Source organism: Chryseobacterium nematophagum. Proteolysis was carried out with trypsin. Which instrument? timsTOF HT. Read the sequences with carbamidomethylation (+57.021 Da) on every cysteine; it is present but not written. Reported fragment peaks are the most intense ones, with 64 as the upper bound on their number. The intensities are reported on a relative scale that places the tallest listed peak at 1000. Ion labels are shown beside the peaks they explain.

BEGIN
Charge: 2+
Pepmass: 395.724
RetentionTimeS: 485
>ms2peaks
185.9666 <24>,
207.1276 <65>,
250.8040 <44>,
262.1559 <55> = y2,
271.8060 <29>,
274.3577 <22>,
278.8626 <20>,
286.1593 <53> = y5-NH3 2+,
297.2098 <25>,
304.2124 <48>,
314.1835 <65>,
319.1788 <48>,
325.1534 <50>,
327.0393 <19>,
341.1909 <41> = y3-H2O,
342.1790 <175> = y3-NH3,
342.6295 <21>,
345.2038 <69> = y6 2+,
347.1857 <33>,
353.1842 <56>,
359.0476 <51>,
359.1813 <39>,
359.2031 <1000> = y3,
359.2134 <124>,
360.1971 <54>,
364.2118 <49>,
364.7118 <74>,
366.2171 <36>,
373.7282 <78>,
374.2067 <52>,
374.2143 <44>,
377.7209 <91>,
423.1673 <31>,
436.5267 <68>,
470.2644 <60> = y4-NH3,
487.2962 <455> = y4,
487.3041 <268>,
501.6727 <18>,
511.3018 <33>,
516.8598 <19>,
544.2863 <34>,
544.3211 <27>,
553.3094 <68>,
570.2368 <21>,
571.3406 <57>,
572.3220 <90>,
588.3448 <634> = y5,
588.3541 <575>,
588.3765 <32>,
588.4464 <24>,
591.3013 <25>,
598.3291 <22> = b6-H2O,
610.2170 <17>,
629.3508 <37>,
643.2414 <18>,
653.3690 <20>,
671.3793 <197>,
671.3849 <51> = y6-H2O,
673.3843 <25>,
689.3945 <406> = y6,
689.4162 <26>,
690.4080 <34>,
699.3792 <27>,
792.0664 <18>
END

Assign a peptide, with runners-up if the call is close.
TTTKPSR - 0.99

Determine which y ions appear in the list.
y2, y3, y4, y5 and y6.